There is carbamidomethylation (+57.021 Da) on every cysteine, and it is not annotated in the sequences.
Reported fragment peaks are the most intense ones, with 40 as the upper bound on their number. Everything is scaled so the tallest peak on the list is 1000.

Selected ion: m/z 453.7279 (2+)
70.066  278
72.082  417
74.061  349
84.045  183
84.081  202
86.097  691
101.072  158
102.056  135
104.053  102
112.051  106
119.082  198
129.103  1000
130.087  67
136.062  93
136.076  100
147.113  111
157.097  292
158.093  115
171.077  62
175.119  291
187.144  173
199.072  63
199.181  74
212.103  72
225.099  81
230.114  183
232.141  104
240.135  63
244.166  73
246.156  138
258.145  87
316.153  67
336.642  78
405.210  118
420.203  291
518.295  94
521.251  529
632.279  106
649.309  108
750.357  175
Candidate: GVTQTGMGR
Match probability: 99%
Modified residues: none | Molecular formula: C35H63N13O13S | Monoisotopic mass: 905.4389 Da | Precursor error: +2.6 ppm | Bond coverage: 6 of 8 | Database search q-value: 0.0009
Matched peaks:
175.119: y1 +R
232.141: y2 +G
420.203: y4 +GM
521.251: y5 +T
649.309: y6 +Q
750.357: y7 +T
157.097: b2 +GV
258.145: b3 +T
158.093: y1-NH3
632.279: y6-NH3
316.153: y6-H2O++
240.135: b3-H2O
129.103: a2
212.103: internal-TQ-H2O
230.114: internal-TQ
72.082: immonium V
74.061: immonium T
84.045: immonium Q-NH3
101.072: immonium Q
104.053: immonium M

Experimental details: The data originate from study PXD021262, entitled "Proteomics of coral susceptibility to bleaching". Experimental condition: organism: Montipora capitata; material: coral tissue and skeletal matrix. Proteolysis: trypsin. Mass spectrometer Q Exactive, fragmentation HCD.